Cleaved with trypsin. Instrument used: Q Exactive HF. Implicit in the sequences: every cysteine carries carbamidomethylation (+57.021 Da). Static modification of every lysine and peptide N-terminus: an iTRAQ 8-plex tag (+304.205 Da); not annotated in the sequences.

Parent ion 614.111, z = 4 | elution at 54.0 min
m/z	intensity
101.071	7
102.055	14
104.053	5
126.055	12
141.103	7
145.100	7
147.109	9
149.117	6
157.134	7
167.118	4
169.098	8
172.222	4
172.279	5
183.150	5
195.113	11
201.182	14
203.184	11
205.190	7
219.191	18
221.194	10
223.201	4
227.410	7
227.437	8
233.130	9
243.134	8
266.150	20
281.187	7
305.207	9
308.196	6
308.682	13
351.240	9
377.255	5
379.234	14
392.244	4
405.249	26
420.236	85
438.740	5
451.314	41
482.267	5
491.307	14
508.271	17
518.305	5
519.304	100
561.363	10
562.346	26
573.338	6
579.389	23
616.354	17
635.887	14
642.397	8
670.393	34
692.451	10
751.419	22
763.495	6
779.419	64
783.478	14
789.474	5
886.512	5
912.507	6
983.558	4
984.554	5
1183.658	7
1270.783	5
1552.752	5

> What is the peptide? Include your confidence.
#1 DVPYPPPLPPAIEAIQK 0.99

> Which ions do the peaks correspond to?
519.304 [b2], 420.236 [b1], 779.419 [b4], 451.314 [y1], 405.249 [internal-PPPL], 562.346 [y2-NH3], 751.419 [a4], 266.150 [internal-PPA], 508.271 [internal-PPAIE], 616.354 [b3], 491.307 [a2], 102.055 [imm. E], 635.887 [y9++], 379.234 [internal-LPPA], 195.113 [internal-PP], 561.363 [y2-H2O], 692.451 [y3], 243.134 [internal-IE], 169.098 [internal-PA], 1183.658 [b8], 101.071 [imm. Q], 763.495 [y4], 308.196 [internal-PPL], 573.338 [internal-PPLPPA], 789.474 [y12++], 392.244 [a1], 167.118 [internal-PP-CO]